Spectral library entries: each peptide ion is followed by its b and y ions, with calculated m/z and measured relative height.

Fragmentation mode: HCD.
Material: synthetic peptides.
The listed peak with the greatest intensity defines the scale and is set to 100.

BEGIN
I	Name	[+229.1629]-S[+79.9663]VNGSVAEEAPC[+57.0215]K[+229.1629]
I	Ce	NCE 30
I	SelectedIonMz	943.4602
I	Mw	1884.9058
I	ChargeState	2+
Peak m/z	I(rel)	label
376.2757	34	y1
397.1686	24	b1
536.3064	5	y2
610.2799	11	b3
633.3591	100	y3
667.3014	5	b4
704.3962	37	y4
833.4388	18	y5
853.4018	3	b6
962.4814	15	y6
1033.5186	22	y7
1053.4816	4	b8
1132.5870	9	y8
1182.5242	6	b9
1219.6190	5	y9
1253.5613	5	b10
1276.6405	7	y10
1390.6833	6	y11
1489.7518	5	y12
END

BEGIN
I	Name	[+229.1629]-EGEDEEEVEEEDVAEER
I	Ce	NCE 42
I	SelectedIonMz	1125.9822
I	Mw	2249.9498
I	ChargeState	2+
Peak m/z	I(rel)	label
175.1190	91	y1
304.1616	71	y2
359.2128	45	b1
416.2343	15	b2
433.2041	9	y3
504.2412	14	y4
545.2769	24	b3
603.3097	100	y5
660.3038	77	b4
718.3366	16	y6
789.3464	32	b5
847.3792	12	y7
918.3890	37	b6
976.4218	11	y8
1047.4316	49	b7
1146.5000	12	b8
1204.5328	4	y10
1275.5426	8	b9
1333.5754	4	y11
1648.6547	4	b12
END

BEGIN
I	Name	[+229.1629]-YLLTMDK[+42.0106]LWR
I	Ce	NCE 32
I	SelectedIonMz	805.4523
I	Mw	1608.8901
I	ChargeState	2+
Peak m/z	I(rel)	label
175.1190	52	y1
361.1983	11	y2
393.2336	87	b1
474.2823	5	y3
506.3176	60	b2
568.8148	4	b7++
619.4017	38	b3
625.3568	1	b8++
644.3879	100	y4
718.3965	5	b9++
720.4493	17	b4
759.4148	8	y5
851.4898	6	b5
890.4553	9	y6
966.5168	45	b6
991.5030	23	y7
1104.5870	23	y8
1136.6223	15	b7
1217.6711	25	y9
1249.7064	16	b8
END